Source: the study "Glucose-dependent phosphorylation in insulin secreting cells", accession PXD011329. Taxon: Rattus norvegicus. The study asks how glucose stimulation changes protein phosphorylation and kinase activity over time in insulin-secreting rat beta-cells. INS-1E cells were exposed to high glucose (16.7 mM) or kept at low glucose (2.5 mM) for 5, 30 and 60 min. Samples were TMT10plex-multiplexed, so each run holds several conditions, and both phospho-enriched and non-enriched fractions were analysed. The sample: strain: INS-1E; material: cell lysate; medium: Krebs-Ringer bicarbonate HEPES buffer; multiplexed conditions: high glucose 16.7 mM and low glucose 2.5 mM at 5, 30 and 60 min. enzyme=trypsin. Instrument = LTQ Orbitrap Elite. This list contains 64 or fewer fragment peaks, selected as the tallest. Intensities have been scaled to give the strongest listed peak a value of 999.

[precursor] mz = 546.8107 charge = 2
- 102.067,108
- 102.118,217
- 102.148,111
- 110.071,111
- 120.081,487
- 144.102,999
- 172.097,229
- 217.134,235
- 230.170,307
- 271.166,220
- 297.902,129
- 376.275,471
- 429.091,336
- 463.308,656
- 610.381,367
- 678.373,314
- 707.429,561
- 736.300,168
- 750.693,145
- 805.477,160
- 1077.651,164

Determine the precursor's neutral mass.
Take the m/z, subtract 1.00728, multiply what remains by 2, and you get 1091.607 Da.

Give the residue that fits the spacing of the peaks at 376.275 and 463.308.
The gap comes to 87.033. The residue that fits is serine (S), residue mass 87.032.

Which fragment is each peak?
376.275 (y1 +K(+229.16)), 463.308 (y2 +S), 707.429 (y4 +FP), 120.081 (Imm-F), 230.170 (intact tag)

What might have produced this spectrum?
#1 (+42.01)-ELTFPSK(+229.16): 85%
#2 (+42.01)-ELTPFSK(+229.16): 10%

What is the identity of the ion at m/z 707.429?
Assignment for m/z 707.429: y4, i.e. the last 4 residues (FPSK), charge 1+.

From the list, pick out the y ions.
y1, y2 and y4.